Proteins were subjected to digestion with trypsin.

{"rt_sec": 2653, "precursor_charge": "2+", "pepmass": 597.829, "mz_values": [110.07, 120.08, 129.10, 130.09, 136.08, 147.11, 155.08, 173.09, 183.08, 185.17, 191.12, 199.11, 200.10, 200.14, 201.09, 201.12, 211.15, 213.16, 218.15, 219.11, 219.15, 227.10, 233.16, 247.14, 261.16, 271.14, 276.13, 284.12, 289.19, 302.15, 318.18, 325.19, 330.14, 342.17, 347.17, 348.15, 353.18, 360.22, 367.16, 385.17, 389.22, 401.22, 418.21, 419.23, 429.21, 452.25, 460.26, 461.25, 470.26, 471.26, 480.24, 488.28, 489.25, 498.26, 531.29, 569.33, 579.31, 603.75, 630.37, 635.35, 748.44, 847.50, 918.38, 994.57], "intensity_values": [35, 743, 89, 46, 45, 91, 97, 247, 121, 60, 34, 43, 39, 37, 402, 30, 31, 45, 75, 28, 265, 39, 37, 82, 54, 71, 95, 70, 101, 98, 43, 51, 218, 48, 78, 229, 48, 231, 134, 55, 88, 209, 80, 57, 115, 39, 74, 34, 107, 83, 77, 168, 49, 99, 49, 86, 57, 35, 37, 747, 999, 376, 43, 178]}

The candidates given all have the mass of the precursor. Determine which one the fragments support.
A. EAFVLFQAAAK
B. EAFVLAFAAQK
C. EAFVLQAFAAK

A - EAFVLFQAAAK. b and y ion matches: 12 for A, 8 for B and 10 for C.

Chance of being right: 99%
Ion assignments: y7 748.44, y6 635.35, F immonium 120.08, b2 201.09, y8 847.50, internal FV-CO 219.15, a2 173.09, y4 360.22, b3 348.15, b3-H2O 330.14, y9 994.57, y5 488.28, b2-H2O 183.08, b4-H2O 429.21, y3 289.19, internal FQ 276.13, y1 147.11, y1-H2O 129.10, internal LFQ 389.22, y5-NH3 471.26, internal FV 247.14, internal FQAA 418.21, internal FQA 347.17, y2 218.15, internal LFQA 460.26, internal QAA 271.14, internal VL-CO 185.17, internal LF 261.16, internal QAAA 342.17, y1-NH3 130.09, internal VL 213.16, y6 2+ 318.18, internal QA 200.10, y2-H2O 200.14, internal LF-CO 233.16, y2-NH3 201.12